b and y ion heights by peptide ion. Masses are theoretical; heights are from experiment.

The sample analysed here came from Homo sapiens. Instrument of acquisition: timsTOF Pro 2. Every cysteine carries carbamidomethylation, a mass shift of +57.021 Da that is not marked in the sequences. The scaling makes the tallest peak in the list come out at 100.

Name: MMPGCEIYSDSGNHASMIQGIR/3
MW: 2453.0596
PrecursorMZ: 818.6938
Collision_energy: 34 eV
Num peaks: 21
263.088 100 b2
345.224 60 y3
473.283 48 y4
577.193 70 b5
586.367 56 y5
592.304 86 y11++
635.820 63 y12++
706.236 43 b6
736.849 45 y14++
790.302 81 b14++
804.440 27 y7
818.381 17 y15++
819.320 50 b7
874.923 66 y16++
875.477 43 y8
939.444 93 y17++
1047.970 53 y19++
1096.497 96 y20++
1126.579 39 y10
1270.632 25 y12
1442.538 43 b13

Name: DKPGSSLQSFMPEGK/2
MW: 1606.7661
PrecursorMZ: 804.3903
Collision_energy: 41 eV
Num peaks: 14
204.134 100 y2
244.129 75 b2
430.230 95 y4
561.270 38 y5
572.267 66 b6
708.339 27 y6
795.371 72 y7
813.410 45 b8
900.442 12 b9
923.429 36 y8
1123.545 42 y10
1178.551 52 b11
1210.577 57 y11
1267.599 50 y12

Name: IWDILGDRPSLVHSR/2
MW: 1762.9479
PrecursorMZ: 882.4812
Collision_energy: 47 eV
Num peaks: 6
415.198 100 b3
698.387 98 b6
698.394 71 y6
795.447 64 y7
951.548 60 y8
969.515 98 b8